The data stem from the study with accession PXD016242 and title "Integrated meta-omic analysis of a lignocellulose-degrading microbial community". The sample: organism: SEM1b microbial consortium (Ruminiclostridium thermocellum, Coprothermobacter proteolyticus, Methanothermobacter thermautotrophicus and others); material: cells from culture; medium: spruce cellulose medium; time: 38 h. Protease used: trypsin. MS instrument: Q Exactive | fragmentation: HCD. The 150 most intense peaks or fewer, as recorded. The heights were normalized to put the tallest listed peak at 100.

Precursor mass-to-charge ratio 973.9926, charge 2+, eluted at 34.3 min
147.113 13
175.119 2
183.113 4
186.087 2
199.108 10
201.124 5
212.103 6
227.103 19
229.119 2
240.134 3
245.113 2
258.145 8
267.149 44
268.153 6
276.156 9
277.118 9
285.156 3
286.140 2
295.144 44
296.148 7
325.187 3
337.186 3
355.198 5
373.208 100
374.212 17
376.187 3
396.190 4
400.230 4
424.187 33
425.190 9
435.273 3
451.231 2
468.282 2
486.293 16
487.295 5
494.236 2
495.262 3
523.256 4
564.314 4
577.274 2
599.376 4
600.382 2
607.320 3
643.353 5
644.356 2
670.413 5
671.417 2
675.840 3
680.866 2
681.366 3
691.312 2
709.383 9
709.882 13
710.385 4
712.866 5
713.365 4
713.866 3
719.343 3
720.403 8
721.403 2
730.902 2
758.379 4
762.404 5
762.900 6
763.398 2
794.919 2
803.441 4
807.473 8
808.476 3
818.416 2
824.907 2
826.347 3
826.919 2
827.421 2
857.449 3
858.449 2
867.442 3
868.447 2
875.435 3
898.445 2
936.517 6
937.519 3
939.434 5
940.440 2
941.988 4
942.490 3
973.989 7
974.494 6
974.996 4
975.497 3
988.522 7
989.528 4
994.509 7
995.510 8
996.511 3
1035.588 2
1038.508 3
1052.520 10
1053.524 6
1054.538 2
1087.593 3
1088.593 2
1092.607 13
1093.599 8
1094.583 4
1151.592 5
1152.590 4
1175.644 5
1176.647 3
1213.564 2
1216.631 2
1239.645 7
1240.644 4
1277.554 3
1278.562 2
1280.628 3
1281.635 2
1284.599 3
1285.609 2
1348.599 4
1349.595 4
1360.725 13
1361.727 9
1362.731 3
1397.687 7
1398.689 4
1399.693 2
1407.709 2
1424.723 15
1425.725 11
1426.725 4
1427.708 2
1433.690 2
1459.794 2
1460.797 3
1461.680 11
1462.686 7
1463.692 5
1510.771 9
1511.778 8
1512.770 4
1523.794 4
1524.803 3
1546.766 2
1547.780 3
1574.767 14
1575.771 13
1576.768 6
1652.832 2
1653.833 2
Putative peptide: FFEVGQM(+15.99)GVEHALLPEK
Posterior probability: 0.99
Elemental formula: C89H135N21O26S | Calculated monoisotopic mass: 1945.9608 Da | Bonds covered: 14 of 16 | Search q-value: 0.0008 | Source protein: 3-isopropylmalate dehydratase large subunit (leuC, A3DHI4) | Location: 94-110 | Species: Acetivibrio thermocellus | Peptide ends: one end was not made by the enzyme | Order not shown by the fragments: G5-Q6
Peaks accounted for: 147.11 is y1 | 186.09 is internal-GQ | 199.11 is internal-PE-CO | 201.12 is internal-EV-CO | 227.10 is internal-PE | 229.12 is internal-EV | 258.15 is y2-H2O | 267.15 is a2 | 268.15 is a2 isotope | 276.16 is y2 | 277.12 is internal-FE | 285.16 is internal-VGQ | 286.14 is internal-EVG | 295.14 is b2 | 296.15 is b2 isotope | 355.20 is y3-H2O | 373.21 is y3 | 374.21 is y3 isotope | 376.19 is internal-FEV | 396.19 is a3 | 424.19 is b3 | 425.19 is b3 isotope | 435.27 is internal-HALL | 451.23 is internal-EHAL | 468.28 is y4-H2O | 486.29 is y4 | 487.30 is y4 isotope | 495.26 is a4 | 523.26 is b4 | 599.38 is y5 | 600.38 is y5 isotope | 670.41 is y6 | 671.42 is y6 isotope | 675.84 is y12-NH3++ | 680.87 is y13-CH4SO++ | 681.37 is y13-CH4SO++ isotope | 691.31 is b6-NH3 | 712.87 is y13++ | 713.37 is y13++ isotope | 713.87 is y13++ 2nd isotope | 762.40 is y14++ | 762.90 is y14++ isotope | 763.40 is y14++ 2nd isotope | 794.92 is y15-CH4SO++ | 807.47 is y7 | 808.48 is y7 isotope | 826.92 is y15++ | 827.42 is y15++ isotope | 936.52 is y8 | 937.52 is y8 isotope | 941.99 is parent-CH4SO++ | 942.49 is parent-CH4SO++ isotope | 973.99 is parent++ | 974.49 is parent++ isotope | 975.00 is parent++ 2nd isotope | 975.50 is parent++ 3rd isotope | 1035.59 is y9 | 1092.61 is y10 | 1175.64 is y11-CH4SO | 1176.65 is y11-CH4SO isotope | 1213.56 is b11-CH4SO | 1239.65 is y11 | 1240.64 is y11 isotope | 1277.55 is b11 | 1278.56 is b11 isotope | 1284.60 is b12-CH4SO | 1285.61 is b12-CH4SO isotope | 1348.60 is b12 | 1349.60 is b12 isotope | 1360.73 is y13-CH4SO | 1361.73 is y13-CH4SO isotope | 1362.73 is y13-CH4SO 2nd isotope | 1397.69 is b13-CH4SO | 1398.69 is b13-CH4SO isotope | 1399.69 is b13-CH4SO 2nd isotope | 1424.72 is y13 | 1425.73 is y13 isotope | 1426.73 is y13 2nd isotope | 1433.69 is a13 | 1459.79 is y14-CH4SO | 1460.80 is y14-CH4SO isotope | 1461.68 is b13 | 1462.69 is b13 isotope | 1463.69 is b13 2nd isotope | 1510.77 is b14-CH4SO | 1511.78 is b14-CH4SO isotope | 1512.77 is b14-CH4SO 2nd isotope | 1523.79 is y14 | 1524.80 is y14 isotope | 1546.77 is a14 | 1547.78 is a14 isotope | 1574.77 is b14 | 1575.77 is b14 isotope | 1576.77 is b14 2nd isotope | 1652.83 is y15 | 1653.83 is y15 isotope